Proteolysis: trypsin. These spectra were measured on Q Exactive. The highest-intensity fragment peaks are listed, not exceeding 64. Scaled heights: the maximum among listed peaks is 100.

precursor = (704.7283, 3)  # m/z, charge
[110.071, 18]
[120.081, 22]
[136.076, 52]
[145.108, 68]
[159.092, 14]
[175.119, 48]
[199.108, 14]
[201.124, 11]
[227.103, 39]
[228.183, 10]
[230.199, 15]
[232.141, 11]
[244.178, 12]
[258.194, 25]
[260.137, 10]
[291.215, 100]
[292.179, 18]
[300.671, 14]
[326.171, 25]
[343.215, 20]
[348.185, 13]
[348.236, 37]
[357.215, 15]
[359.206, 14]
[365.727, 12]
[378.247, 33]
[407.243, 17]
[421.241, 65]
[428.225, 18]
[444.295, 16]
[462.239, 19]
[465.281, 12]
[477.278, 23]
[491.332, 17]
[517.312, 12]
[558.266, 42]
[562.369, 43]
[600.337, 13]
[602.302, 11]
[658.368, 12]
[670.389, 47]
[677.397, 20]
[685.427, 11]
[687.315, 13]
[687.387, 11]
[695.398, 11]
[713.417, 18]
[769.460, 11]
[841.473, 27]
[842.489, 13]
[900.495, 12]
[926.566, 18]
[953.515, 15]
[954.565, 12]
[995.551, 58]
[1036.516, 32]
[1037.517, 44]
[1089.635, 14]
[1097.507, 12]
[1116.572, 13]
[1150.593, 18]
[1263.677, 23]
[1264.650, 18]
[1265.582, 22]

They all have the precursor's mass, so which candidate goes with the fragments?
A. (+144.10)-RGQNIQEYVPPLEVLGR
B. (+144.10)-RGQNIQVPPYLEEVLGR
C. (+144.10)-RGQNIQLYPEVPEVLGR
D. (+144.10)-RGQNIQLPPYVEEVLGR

(+144.10)-RGQNIQLYPEVPEVLGR (C). b and y ions that find a matching peak: 9 for A, 9 for B, 13 for C and 10 for D.

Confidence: 99%
Fragment ions: 136.076: Y immonium | 145.108: cleaved tag | 175.119: y1 | 232.141: y2 | 300.671: b4(2+) | 326.171: int. PEV | 357.215: b5(2+) | 421.241: b6(2+) | 444.295: y4 | 600.337: b4 | 670.389: y6 | 685.427: a5 | 695.398: b5-H2O | 713.417: b5 | 769.460: y7 | 841.473: b6 | 926.566: a7 | 954.565: b7 | 995.551: y9